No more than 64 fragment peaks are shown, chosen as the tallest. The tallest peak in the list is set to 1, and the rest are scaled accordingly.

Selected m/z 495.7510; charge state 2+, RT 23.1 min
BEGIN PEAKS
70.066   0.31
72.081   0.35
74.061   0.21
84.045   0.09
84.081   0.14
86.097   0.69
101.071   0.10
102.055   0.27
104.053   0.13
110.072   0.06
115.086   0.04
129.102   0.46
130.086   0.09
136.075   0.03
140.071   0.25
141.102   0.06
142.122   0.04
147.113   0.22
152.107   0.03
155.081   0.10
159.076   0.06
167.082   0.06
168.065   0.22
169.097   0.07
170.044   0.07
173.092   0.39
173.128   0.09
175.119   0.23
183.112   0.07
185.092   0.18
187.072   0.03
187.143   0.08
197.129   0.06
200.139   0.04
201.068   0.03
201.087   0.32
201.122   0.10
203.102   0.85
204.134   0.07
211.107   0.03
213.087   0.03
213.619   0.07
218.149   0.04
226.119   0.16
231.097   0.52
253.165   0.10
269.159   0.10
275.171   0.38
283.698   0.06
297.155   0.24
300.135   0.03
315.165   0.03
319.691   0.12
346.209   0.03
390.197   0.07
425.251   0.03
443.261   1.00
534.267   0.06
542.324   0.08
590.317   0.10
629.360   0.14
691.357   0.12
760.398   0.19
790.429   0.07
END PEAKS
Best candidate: TEMSVPAGAK [99%]
PTMs: none | Cleavages seen: 8 of 9 | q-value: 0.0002 | Neutral mass: 989.487 Da | Order taken from the database: T1-E2
Assignments: imm P (70.066); imm V (72.081); a1 (74.061); imm E-H2O (84.045); imm K-NH3 (84.081); imm E (102.055); imm M (104.053); y1-H2O (129.102); y1-NH3 (130.086); int PA-CO (141.102); y1 (147.113); int PA (169.097); int VP (197.129); y2-H2O (200.139); y2-NH3 (201.122); a2 (203.102); b2-H2O (213.087); y5-NH3^2+ (213.619); y2 (218.149); int PAG (226.119); b2 (231.097); y3 (275.171); int PAGA (297.155); y4 (346.209); y5 (443.261); y6 (542.324); y7 (629.360); y8 (760.398)

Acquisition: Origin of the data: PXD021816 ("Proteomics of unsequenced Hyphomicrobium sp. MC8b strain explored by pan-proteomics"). In terms of species, the sample is from Hyphomicrobium sp. MC8b. Sample details: strain: MC8b; material: cells; medium: mineral minimal medium; time: exponential phase; genome: PRJEB40967. The digestion used trypsin. Spectrometer: Q Exactive HF.